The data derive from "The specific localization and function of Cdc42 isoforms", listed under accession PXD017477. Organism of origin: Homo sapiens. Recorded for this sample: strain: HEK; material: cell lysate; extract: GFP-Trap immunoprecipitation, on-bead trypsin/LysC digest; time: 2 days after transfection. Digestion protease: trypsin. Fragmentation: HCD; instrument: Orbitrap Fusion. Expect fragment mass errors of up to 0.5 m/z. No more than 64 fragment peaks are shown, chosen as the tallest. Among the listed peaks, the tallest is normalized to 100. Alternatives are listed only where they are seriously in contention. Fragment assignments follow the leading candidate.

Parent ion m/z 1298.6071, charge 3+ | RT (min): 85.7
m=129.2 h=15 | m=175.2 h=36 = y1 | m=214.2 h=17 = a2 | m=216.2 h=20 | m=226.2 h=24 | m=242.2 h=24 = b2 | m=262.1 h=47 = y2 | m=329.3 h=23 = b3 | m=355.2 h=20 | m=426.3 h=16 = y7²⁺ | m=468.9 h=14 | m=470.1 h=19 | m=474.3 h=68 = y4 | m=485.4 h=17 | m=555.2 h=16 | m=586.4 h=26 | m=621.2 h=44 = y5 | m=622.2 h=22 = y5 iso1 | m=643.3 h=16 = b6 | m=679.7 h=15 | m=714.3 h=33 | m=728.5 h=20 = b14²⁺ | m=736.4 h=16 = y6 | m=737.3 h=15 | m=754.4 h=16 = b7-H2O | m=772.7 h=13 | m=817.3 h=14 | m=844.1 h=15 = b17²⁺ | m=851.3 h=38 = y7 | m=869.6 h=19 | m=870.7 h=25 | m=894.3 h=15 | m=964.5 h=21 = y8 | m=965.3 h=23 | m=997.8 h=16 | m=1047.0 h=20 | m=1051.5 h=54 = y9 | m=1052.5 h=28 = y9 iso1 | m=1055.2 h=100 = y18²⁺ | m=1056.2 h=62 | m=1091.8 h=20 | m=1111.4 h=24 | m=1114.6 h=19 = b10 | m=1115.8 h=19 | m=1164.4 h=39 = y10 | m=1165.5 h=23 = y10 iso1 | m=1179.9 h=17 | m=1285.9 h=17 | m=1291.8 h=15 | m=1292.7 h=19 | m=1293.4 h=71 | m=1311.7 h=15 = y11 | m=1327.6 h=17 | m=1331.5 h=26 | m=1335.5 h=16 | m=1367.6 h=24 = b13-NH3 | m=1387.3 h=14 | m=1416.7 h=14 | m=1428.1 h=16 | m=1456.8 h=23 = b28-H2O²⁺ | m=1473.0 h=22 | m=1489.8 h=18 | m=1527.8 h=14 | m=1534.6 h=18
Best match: QLSSVQEDRANGVASSGVPQEAENEFLSLDDFPDSR [99%]
Elemental formula: C163H253N47O64
Monoisotopic mass: 3892.7987 Da
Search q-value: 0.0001
Protein: Condensin-2 complex subunit H2 (NCAPH2, Q6IBW4)
Residues: 93-128
Species: Homo sapiens
Neutral mass: 3892.799 Da